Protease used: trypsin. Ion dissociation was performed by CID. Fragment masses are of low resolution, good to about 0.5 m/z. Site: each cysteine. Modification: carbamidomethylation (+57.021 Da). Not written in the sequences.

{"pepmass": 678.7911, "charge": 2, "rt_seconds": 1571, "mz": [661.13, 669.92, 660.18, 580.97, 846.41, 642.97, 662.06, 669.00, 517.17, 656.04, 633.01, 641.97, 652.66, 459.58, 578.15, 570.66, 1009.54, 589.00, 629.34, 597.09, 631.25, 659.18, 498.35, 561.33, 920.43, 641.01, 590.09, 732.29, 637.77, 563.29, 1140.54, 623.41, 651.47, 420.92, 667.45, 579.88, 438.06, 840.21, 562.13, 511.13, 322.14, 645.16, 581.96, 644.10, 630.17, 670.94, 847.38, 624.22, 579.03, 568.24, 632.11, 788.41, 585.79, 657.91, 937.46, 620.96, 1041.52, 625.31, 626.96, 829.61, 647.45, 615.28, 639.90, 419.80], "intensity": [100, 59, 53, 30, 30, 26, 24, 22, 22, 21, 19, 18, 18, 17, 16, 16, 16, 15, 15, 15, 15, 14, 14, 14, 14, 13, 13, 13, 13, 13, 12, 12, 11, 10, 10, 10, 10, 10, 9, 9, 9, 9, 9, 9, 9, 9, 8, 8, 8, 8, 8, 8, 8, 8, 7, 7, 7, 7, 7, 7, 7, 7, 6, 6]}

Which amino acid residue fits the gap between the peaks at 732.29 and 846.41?
A difference of 114.12 is observed; it matches asparagine (N), residue mass 114.04.

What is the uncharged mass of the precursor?
1355.568 Da, from (m/z − 1.00728) × 2.

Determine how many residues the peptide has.
12 amino acid residues.

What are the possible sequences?
TDMYNTNPDGTK - very high

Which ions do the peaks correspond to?
| m/z | ion |
|---|---|
| 517.17 | y(5) |
| 631.25 | y(6) |
| 732.29 | y(7) |
| 846.41 | y(8) |
| 1009.54 | y(9) |
| 1140.54 | y(10) |
| 511.13 | b(4) |
| 840.21 | b(7) |
| 937.46 | b(8) |
| 920.43 | b(8)-NH3 |
| 669.92 | p-H2O 2+ |
| 632.11 | y(6) 13C |
| 847.38 | y(8) 13C |

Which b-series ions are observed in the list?
b4, b7 and b8.

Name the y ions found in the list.
y5, y6, y7, y8, y9 and y10.

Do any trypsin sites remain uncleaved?
None.

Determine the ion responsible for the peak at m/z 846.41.
m/z 846.41 = y(8); the last 8 residues (NTNPDGTK), charge 1+.